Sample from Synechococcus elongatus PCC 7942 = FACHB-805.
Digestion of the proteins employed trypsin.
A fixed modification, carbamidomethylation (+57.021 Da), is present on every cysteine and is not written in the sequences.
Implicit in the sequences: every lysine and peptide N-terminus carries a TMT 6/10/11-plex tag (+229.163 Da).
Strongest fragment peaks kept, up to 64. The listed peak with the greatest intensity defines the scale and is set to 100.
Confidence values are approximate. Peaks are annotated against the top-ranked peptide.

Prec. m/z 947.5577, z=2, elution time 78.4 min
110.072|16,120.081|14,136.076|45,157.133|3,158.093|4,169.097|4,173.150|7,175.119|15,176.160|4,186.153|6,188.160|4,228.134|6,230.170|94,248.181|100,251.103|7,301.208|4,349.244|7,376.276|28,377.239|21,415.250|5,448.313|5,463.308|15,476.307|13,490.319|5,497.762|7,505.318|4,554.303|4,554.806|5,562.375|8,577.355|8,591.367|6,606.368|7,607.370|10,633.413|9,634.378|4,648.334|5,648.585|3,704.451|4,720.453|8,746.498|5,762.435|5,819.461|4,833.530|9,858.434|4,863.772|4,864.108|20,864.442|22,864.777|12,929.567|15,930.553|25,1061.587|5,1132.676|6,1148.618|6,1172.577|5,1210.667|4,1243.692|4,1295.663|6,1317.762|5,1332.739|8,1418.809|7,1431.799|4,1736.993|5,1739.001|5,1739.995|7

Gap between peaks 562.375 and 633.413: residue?
The spacing of 71.038 matches alanine (A), whose residue mass is 71.037.

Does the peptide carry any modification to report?
No.

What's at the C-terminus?
Lysine, i.e. K.

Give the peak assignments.
immonium F 120.08 | whole tag 230.17 | a1 349.24 | y1 376.28 | b1 377.24 | a2 448.31 | y2 463.31 | b2 476.31 | y3 562.38 | b3 577.36 | y4 633.41 | b4 634.38 | y5 746.50 | b5 762.44 | b6 819.46 | y6 833.53 | b8 1061.59 | y9 1132.68 | b9 1148.62 | b10-H2O 1243.69 | y11 1317.76 | b11 1332.74 | y12 1418.81 | b12 1431.80

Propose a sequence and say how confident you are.
FVTGQGEISLAVSK
ID confidence: 99%
Could also be: none close